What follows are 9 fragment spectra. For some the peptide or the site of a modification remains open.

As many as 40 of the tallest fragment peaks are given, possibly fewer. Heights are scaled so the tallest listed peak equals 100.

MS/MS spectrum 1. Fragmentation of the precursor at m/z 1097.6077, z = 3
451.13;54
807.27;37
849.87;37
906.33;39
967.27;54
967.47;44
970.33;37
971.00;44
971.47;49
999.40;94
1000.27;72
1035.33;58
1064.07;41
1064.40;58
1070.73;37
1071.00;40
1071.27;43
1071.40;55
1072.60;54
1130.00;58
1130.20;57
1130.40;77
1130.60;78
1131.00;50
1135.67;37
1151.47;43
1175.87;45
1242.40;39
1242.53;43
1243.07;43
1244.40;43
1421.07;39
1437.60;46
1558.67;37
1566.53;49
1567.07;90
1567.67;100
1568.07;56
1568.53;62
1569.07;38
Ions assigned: none made
Top hit: unassigned

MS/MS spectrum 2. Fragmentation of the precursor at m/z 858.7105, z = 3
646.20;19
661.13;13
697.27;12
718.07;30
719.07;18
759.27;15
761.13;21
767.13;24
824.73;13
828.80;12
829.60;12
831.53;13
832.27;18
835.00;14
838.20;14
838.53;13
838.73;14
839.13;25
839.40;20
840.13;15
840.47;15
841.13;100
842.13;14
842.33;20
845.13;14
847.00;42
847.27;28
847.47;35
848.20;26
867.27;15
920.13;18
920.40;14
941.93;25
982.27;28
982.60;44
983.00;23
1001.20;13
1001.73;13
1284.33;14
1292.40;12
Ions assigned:
661.13,y9
718.07,y10
719.07,y10 isotope
767.13,y19++
839.13,y21++
847.00,b18++
Top hit: [+304.2071]-GGGGYGSGGSSYGSGGGSYGSGGGGGGGR [low, 60%]

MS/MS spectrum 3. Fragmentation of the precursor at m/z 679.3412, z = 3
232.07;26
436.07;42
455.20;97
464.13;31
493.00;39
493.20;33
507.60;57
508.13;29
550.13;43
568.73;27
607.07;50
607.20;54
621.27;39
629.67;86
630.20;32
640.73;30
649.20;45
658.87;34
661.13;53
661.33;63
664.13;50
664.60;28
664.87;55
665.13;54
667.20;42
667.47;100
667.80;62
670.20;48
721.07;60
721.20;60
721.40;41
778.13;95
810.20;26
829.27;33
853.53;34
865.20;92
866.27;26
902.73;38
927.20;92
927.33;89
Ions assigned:
232.07,y2
436.07,y4
493.00,y5
508.13,b7++
550.13,y6
607.20,y7
629.67,b9++
664.13,y8
721.20,y9
778.13,y10
810.20,b5-H2O
829.27,b16++
865.20,y11
866.27,y11 isotope
902.73,b17++
927.33,b6
Top hit: [+304.2071]-TSFTSVSR[+0.9840]SGGGGGGGFGR [fairly high, 90%]

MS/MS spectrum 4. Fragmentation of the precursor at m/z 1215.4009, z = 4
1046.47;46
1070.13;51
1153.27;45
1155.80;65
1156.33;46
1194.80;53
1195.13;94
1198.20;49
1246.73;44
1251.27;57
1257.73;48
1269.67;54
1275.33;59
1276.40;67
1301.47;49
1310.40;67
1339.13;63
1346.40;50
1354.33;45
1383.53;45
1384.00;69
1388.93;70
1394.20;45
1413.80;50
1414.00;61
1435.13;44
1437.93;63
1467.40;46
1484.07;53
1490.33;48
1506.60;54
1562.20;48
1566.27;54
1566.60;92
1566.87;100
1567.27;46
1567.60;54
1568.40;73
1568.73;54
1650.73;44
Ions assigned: none made
Top hit: no peptide assigned

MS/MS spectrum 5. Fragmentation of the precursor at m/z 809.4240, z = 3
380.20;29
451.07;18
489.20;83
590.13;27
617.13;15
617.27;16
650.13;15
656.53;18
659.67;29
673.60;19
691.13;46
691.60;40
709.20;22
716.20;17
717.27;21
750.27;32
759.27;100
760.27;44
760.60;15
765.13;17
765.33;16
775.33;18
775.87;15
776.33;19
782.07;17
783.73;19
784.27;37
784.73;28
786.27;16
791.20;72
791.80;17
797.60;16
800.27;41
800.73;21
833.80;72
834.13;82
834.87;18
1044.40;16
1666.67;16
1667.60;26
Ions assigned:
380.20,y7++
451.07,y4-NH3
590.13,b7++
691.60,b9++
759.27,y7
760.27,y7 isotope
775.33,b10-H2O++
776.33,a4
784.27,b10++
786.27,b4-H2O
834.13,b11++
1044.40,y9
1666.67,b11
Top hit: [+304.2071]-DRDLYPDSDWVPPPPPVR via the M+1 peak [very low, 35%]

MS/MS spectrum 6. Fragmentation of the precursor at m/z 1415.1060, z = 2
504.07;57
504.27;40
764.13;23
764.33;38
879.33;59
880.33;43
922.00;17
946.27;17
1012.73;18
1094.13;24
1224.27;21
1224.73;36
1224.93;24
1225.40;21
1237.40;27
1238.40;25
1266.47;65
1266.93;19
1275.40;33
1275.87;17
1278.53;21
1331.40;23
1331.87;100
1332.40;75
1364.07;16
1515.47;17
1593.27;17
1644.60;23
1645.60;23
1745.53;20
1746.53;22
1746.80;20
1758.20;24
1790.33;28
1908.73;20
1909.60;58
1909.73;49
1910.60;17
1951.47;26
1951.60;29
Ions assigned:
504.07,b2
764.33,b4
879.33,b5
880.33,b5 isotope
1237.40,b8
1238.40,b8 isotope
1515.47,b10
1644.60,b11
1645.60,b11 isotope
1745.53,b12
1746.53,b12 isotope
1908.73,b13
Top hit: [+304.2071]-AQPYDPNFYDETYDYGGFTMM [fairly high, 90%]

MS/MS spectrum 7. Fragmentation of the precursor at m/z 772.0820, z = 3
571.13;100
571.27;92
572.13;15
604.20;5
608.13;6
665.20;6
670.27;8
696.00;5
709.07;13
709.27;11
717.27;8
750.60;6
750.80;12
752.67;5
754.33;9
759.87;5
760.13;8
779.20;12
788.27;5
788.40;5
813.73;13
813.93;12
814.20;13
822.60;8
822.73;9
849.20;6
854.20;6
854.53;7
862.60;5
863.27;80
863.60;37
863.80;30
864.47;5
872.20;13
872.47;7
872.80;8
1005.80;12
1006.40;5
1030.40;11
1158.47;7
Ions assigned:
571.13,y5
604.20,b3
665.20,b10++
670.27,y6
717.27,b4
750.80,b13++
779.20,b14++
788.27,b5
813.73,b15-H2O++
814.20,y8
822.73,b15++
854.20,y9-NH3
863.27,b16-H2O++
872.20,b16++
1005.80,b19++
1030.40,b6
1158.47,b7
Top hit: [+304.2071]-GEIIAK[+114.0317]QGGGGGGGSVPGIER [fairly high, 90%]

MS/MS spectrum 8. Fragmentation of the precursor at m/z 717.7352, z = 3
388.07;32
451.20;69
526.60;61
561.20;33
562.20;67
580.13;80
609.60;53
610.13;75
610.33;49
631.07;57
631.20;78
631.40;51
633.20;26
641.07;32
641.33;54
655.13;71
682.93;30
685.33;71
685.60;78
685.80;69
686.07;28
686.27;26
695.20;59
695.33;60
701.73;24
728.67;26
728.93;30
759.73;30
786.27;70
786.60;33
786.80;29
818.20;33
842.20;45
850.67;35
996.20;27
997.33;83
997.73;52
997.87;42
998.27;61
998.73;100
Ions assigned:
451.20,y1
562.20,b5++
580.13,y2
655.13,b6++
695.33,y3
728.93,b7++
786.27,b8++
842.20,y4
850.67,b9++
Top hit: [+304.2071]-K[+304.2071]DAEAWFN[+0.9840]EK[+304.2071] [high, 99%]

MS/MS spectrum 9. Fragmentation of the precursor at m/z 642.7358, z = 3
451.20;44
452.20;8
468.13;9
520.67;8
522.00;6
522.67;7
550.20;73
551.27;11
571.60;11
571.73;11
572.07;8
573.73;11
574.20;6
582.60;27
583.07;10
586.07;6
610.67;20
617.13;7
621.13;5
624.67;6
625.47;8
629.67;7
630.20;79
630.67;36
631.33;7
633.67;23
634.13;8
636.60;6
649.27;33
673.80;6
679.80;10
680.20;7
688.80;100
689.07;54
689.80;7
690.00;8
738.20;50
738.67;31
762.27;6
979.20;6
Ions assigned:
451.20,y1
452.20,y1 isotope
550.20,y2
573.73,b8-H2O++
582.60,b8++
630.20,b9-H2O++
649.27,y3
689.07,b10++
738.20,b11++
Top hit: [+304.2071]-VFIGNLN[+0.9840]TLVVK[+304.2071] [very low, 30%]; [+304.2071]-VFIGN[+0.9840]LNTLVVK[+304.2071] [very low, 25%]
Same sequence; the site is what is uncertain.

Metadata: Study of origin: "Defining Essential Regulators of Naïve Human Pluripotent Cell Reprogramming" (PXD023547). The biological material was derived from Homo sapiens. Sample details: material: pluripotent stem cell chromatin; extract: anti-PCGF3+5 chromatin immunoprecipitation (RIME). The enzyme used for digestion was trypsin. The measurements used Orbitrap Fusion Lumos as the mass spectrometer and CID for fragmentation. Fragment tolerance: 0.5 m/z.